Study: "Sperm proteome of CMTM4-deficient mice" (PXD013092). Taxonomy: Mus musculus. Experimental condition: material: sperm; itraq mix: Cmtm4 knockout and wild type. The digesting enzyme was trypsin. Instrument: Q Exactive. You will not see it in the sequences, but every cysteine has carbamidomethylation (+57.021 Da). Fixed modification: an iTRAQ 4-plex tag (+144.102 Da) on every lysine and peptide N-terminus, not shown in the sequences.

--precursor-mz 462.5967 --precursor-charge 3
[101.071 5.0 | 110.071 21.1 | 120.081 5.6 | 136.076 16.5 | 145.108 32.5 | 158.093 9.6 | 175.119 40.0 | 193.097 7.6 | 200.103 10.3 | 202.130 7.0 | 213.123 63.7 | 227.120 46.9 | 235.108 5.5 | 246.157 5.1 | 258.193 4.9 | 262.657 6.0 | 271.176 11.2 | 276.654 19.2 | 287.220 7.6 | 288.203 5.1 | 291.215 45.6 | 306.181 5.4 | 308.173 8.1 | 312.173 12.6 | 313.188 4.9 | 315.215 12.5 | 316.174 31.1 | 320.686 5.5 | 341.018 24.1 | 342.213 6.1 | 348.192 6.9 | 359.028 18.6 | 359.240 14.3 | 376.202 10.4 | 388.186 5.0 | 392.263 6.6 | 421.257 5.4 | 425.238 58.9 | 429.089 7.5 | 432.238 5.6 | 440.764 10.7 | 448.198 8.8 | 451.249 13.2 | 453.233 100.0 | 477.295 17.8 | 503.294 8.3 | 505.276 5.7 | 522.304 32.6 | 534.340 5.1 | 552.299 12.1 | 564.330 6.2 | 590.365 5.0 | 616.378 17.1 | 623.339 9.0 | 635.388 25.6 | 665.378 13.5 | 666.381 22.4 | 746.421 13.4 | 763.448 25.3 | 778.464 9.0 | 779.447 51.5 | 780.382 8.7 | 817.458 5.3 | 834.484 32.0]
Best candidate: GGGHVAQIYAIR - high
Modifications: only the fixed ones; Elemental formula: C59[13C]3H100N19[15N]O16; Monoisotopic mass: 1384.7697 Da; Error: -1.0 ppm; Intensity explained: 59%; Bond coverage: 10 of 11; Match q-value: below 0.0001; Protein: Small ribosomal subunit protein uS9 (Rps16, P14131); Location: 74-85; Species: Mus musculus; Order not shown by the fragments: none
Matched peaks: imm. Q = 101.071, imm. H = 110.071, imm. Y = 136.076, cleaved tag = 145.108, y(1)-NH3 = 158.093, y(1) = 175.119, internal-AQ = 200.103, b(1) = 202.130, b(4)^2 = 227.120, internal-YA = 235.108, y(2)-NH3 = 271.176, b(5)^2 = 276.654, y(2) = 288.203, internal-HVA = 308.173, b(6)^2 = 312.173, internal-AQI = 313.188, b(3) = 316.174, y(3)-NH3 = 342.213, internal-IYA = 348.192, y(3) = 359.240, b(7)^2 = 376.202, a(4) = 425.238, b(4) = 453.233, y(4)-NH3 = 505.276, y(4) = 522.304, b(5) = 552.299, b(6) = 623.339, y(5) = 635.388, y(6)-NH3 = 746.421, y(6) = 763.448, y(7)-NH3 = 817.458, y(7) = 834.484